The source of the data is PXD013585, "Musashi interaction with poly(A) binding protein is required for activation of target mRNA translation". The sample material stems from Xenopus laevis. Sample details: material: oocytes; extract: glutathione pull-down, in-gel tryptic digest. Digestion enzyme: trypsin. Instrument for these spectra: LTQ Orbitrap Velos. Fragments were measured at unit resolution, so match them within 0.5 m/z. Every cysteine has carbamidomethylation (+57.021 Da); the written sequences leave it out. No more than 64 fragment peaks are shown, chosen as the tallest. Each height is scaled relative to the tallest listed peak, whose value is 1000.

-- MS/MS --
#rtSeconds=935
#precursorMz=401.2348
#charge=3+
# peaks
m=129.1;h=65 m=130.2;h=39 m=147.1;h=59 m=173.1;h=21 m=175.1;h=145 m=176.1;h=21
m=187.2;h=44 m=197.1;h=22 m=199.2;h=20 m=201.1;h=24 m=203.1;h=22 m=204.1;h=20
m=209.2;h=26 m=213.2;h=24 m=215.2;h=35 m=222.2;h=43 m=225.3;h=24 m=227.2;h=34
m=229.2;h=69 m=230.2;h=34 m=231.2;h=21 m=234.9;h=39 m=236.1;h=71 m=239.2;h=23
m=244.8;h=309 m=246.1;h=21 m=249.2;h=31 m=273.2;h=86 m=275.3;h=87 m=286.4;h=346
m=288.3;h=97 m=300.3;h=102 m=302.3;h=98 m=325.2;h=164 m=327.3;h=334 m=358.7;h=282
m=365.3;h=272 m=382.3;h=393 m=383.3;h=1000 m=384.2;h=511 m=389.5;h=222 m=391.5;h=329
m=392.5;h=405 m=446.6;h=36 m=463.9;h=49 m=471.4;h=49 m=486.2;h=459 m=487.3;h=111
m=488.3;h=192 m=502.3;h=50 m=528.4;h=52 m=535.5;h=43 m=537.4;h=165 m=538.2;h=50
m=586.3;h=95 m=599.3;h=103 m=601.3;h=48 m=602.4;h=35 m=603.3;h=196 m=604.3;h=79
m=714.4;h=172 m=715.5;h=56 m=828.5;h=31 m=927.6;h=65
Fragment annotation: 147.1 (y1), 275.3 (y2), 537.4 (y8^2+), 828.5 (b6), 927.6 (b7), 358.7 (b5^2+ or y8^3+)
Proposed peptide: QMWRILVQK
How sure: 90%
Lower-ranked matches: LRSEIDNVKK [5%]
Modified residues: none
Calculated mass: 1200.6801 Da
Intensity explained: 8%
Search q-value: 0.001
From protein: Uncharacterized protein (XELAEV_18006238mg, A0A974I3Y0)
Position in protein: 107-115
Neutral mass: 1200.683 Da